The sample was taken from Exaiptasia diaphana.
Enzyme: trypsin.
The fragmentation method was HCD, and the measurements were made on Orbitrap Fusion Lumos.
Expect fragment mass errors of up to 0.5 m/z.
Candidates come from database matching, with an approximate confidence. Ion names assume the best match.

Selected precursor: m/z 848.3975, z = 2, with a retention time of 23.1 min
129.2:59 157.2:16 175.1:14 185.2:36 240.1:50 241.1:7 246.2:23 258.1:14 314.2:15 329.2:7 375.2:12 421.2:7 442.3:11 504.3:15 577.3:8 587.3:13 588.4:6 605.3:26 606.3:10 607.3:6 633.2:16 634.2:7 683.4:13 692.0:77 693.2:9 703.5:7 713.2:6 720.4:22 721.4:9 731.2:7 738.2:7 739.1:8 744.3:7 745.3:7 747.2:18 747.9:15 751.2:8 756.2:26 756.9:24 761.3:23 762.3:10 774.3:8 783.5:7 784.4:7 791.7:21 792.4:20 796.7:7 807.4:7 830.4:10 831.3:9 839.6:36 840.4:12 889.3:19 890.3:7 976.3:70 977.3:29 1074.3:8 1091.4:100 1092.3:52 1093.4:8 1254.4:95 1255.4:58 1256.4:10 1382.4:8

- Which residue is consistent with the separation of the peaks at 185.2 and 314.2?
  The gap is 129.0, which matches glutamate (E), residue mass 129.0.

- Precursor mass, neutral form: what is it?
  The calculation (m/z − 1.00728) × 2 returns 1694.780 Da.

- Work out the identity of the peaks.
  [(175.1, "y1"), (246.2, "y2"), (375.2, "y3"), (504.3, "y4"), (633.2, "y5"), (761.3, "y6"), (889.3, "y7"), (976.3, "y8"), (1091.4, "y9"), (1254.4, "y10"), (1382.4, "y11"), (692.0, "y11++"), (756.2, "y12++"), (791.7, "y13++"), (185.2, "b2"), (314.2, "b3"), (442.3, "b4"), (605.3, "b5"), (720.4, "b6"), (807.4, "b7"), (744.3, "y6-NH3"), (1074.3, "y9-NH3"), (587.3, "b5-H2O"), (703.5, "b6-NH3"), (577.3, "a5"), (157.2, "a2 or y1-H2O"), (839.6, "parent-H2O++"), (606.3, "b5 isotope"), (634.2, "y5 isotope"), (721.4, "b6 isotope"), (762.3, "y6 isotope"), (890.3, "y7 isotope"), (977.3, "y8 isotope"), (1092.3, "y9 isotope"), (1255.4, "y10 isotope")]

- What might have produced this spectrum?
  LAEKYDSQQEEEAR (confident, 99%)

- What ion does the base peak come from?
  m/z 1091.4 represents y9, namely the last 9 residues (DSQQEEEAR), charge 1+.

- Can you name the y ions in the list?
  y1, y2, y3, y4, y5, y6, y7, y8, y9, y10, y11, y12 and y13.

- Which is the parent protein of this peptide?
  Calponin-homology (CH) domain-containing protein (A0A913YDV9), residues 18 to 31; it is shared, with other genes numbering 1.